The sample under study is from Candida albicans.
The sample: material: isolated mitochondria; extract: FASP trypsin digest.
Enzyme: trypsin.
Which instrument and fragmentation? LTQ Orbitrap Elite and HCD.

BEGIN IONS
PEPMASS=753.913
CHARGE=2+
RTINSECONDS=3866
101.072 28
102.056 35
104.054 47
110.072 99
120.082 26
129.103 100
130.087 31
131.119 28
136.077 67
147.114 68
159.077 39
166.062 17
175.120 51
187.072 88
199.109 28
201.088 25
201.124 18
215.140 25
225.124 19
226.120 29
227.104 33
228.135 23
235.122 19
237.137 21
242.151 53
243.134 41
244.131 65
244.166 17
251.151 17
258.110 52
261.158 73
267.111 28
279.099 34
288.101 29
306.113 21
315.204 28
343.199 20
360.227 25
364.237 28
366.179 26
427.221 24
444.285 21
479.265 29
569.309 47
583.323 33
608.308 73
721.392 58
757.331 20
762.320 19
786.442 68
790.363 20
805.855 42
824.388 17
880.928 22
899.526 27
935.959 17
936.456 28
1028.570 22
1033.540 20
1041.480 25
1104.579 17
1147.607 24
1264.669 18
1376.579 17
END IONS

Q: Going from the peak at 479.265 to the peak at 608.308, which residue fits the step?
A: The separation is 129.043, consistent with glutamate (E) at residue mass 129.043.

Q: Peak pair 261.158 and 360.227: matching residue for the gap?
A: They sit 99.069 apart, and that matches valine (V) (residue mass 99.068).

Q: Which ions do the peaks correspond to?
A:
- 147.11: y1
- 261.16: y2
- 360.23: y3
- 786.44: y7
- 899.53: y8
- 1028.57: y9
- 583.32: y10^2
- 243.13: b2
- 479.27: b4
- 608.31: b5
- 721.39: b6
- 1147.61: b10
- 129.10: y1-H2O
- 130.09: y1-NH3
- 244.13: y2-NH3
- 343.20: y3-NH3
- 225.12: b2-H2O
- 215.14: a2
- 366.18: EVH internal
- 427.22: PTVE internal
- 102.06: imm. E
- 110.07: imm. H

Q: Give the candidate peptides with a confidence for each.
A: LEVHEIPTVEVNK (confidence 99%)

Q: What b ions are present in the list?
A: b2, b4, b5, b6 and b10.

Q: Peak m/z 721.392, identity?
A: m/z 721.392, ion b6, the first 6 residues (LEVHEI), charge 1+.